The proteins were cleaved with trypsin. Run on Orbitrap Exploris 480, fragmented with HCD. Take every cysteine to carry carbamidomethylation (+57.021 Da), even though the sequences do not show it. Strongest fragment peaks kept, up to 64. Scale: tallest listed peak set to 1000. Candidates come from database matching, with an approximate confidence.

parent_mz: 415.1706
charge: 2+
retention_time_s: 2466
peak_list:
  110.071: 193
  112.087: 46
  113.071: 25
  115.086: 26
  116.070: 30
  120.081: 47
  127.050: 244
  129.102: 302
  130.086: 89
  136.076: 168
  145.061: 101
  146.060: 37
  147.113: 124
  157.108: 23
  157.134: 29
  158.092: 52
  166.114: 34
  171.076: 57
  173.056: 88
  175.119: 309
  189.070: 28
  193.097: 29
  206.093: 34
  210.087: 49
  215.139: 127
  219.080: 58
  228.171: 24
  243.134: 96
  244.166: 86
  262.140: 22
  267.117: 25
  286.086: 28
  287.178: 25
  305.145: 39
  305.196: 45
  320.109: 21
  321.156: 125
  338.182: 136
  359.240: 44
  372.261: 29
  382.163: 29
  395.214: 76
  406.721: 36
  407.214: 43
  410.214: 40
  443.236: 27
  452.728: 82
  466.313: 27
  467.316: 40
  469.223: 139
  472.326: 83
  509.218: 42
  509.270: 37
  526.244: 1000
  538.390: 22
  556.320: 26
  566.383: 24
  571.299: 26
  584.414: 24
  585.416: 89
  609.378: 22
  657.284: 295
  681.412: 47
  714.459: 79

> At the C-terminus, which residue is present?
It is arginine (R).

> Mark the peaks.
175.119 (y1+ +R), 338.182 (y2+ +Y), 469.223 (y3+ +M), 526.244 (y4+ +G), 657.284 (y5+ +M), 173.056 (b2+ +GD), 157.108 (y1-H2O+), 158.092 (y1-NH3+), 321.156 (y2-NH3+), 509.218 (y4-NH3+), 286.086 (b3-H2O+), 145.061 (a2+), 189.070 (int MG), 320.109 (int MGM), 112.087 (immonium R-NH3), 136.076 (immonium Y)

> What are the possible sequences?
{"GDMGMYR": "98%"}